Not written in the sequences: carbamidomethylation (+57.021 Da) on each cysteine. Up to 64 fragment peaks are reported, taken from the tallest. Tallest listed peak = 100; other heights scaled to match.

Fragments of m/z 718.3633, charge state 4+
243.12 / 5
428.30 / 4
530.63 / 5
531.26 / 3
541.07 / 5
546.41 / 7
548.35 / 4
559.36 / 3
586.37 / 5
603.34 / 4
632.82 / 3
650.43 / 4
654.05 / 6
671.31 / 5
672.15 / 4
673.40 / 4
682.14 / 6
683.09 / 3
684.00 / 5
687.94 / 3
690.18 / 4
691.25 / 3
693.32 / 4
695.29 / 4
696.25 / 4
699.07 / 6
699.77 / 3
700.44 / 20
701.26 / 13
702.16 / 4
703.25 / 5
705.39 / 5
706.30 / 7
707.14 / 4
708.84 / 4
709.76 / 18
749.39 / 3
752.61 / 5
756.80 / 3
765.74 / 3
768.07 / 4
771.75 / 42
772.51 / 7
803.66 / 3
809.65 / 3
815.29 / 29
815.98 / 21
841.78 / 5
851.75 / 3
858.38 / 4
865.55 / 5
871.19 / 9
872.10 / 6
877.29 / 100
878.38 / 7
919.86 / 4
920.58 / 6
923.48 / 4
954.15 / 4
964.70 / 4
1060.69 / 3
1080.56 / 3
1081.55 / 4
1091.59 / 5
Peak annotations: y6 586.37; y16(2+) 877.29; y17(2+) +S 920.58; y20(3+) +DGN 709.76; y22(3+) +GE 771.75; y23(3+) +M 815.29; b2 +LE 243.12; b4 +GQ 428.30; b5 +M 559.36; y25-H2O(3+) or y25-NH3(3+) 871.19
ID: LEGQMGEDGNSIKVNLIKQDDGGSPIR, 99%
Formula: C119H200N36O44S
Monoisotopic mass: 2869.4240 Da
Cleavages seen: 7 of 26
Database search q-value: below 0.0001
From protein: Neural cell adhesion molecule 1 (Ncam1, P13596)
Taxon: Rattus norvegicus
Observed mass: 2869.424 Da

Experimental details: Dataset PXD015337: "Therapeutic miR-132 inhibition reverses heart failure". Sample origin: Rattus norvegicus. The sample: material: neonatal rat cardiomyocytes, membrane protein fraction. Digestion protease: trypsin. Instrument = Orbitrap Fusion Lumos. Expect fragment mass errors of up to 0.5 m/z.